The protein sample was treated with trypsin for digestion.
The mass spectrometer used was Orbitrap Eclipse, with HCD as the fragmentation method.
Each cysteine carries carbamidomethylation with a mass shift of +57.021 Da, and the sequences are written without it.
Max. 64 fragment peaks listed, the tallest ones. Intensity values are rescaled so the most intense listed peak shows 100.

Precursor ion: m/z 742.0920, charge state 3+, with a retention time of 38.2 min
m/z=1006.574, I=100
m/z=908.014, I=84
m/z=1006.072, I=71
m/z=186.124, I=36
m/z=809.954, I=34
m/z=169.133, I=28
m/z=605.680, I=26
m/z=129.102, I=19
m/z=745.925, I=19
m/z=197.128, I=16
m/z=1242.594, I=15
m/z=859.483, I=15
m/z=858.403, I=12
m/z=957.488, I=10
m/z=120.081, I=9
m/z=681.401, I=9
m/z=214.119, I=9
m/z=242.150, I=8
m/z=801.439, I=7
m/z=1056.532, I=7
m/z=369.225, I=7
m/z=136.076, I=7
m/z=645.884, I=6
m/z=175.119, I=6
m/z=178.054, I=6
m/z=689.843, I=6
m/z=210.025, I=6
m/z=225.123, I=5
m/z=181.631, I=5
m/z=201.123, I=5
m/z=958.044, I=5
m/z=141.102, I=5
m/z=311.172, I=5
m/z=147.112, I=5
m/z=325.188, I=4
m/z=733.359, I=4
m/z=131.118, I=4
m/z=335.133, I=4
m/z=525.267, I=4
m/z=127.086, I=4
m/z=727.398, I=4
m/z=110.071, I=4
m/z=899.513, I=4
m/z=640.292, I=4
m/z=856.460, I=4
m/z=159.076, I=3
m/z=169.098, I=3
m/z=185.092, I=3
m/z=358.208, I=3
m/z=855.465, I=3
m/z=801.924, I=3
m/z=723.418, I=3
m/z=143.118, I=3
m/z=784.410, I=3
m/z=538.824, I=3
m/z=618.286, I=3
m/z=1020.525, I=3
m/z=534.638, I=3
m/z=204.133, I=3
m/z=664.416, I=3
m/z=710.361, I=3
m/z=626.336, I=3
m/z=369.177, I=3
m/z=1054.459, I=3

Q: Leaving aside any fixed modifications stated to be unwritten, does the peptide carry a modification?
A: No modification to report.

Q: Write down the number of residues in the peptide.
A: Peptide length = 20 residues.

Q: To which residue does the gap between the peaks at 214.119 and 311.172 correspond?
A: Gap 97.053: proline (P), residue mass 97.053.

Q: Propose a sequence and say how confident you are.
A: NVPVPVQEATLQQRPVVPPR (confidence 0.99)

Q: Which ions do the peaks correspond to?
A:
int VP-CO	169.133
y1	175.119
a2	186.124
int VP	197.128
b2	214.119
b3	311.172
int PVQ	325.188
y3	369.225
y9^2	538.824
y11^2	645.884
y6	664.416
y12^2	681.401
y13^2	745.925
y14-NH3^2	801.439
y14^2	809.954
y15^2	859.483
y16-NH3^2	899.513
y16^2	908.014
y18^2	1006.072
y18^2 M+1	1006.574
Another precursor seems to contribute: LQGEVVAFDYQSK/2 at m/z 742.38, with y1 147.112, b2 242.150, y4 525.267, y5 640.292, y7 858.403, y9 1056.532, y11 1242.594